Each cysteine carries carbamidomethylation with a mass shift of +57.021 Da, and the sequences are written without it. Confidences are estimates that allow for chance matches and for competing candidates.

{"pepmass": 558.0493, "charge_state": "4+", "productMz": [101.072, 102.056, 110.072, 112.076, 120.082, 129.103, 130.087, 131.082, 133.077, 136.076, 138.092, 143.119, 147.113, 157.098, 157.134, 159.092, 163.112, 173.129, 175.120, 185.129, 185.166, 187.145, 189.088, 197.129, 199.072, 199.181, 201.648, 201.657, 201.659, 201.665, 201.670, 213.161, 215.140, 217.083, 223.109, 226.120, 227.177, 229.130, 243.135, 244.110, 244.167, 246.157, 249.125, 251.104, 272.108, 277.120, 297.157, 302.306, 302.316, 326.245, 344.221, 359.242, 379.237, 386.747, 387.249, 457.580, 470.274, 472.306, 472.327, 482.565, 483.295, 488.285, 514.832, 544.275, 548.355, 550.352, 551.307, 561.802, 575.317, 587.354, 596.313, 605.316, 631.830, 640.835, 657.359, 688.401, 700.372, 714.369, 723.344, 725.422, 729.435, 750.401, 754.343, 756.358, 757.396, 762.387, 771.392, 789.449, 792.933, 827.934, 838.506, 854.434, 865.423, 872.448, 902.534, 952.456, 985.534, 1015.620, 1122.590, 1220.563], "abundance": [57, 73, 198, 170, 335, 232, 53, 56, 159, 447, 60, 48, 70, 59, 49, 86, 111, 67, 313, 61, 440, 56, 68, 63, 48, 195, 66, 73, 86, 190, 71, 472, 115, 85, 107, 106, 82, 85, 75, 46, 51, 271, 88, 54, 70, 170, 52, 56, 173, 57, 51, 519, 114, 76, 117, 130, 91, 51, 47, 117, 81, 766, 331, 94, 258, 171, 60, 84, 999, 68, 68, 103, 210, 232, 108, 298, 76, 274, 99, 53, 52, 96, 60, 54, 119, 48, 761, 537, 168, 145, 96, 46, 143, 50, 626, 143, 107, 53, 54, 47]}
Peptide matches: {"KGQETISQLHSAFNLSELAR": 0.99}
Modified residues: none; Chemical formula: C96H157N29O32; Calculated monoisotopic mass: 2228.1549 Da; Error: +5.9 ppm; Matched intensity: 45%; Bonds covered: 14 of 19; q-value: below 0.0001
Assignments: immonium Q (101.072) | immonium E (102.056) | immonium H (110.072) | immonium F (120.082) | internal-LA-28 (157.134) | y1 (175.120) | internal-LA (185.129) | internal-TI-28 (187.145) | internal-SE-28 (189.088) | internal-TI-18 (197.129) | internal-SE-18 (199.072) | internal-TI (215.140) | internal-SE (217.083) | y2-17 (229.130) | internal-EL (243.135) | y2 (246.157) | b3-17 (297.157) | y3 (359.242) | y4-18 (470.274) | y4 (488.285) | b5 (544.275) | b10^2 (561.802) | y5 (575.317) | b11^2 (605.316) | b12-18^2 (631.830) | b12^2 (640.835) | b6 (657.359) | y6 (688.401) | b13^2 (714.369) | b14-18^2 (762.387) | b14^2 (771.392) | b15^2 (827.934) | b8-18 (854.434) | b8 (872.448) | b9 (985.534) | b10 (1122.590)

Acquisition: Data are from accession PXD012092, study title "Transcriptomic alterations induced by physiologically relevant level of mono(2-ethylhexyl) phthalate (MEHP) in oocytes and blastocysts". The material is from Bos taurus. Sample conditions: material: in vitro matured oocytes (pool of 200). Digested with trypsin. Which instrument? Q Exactive.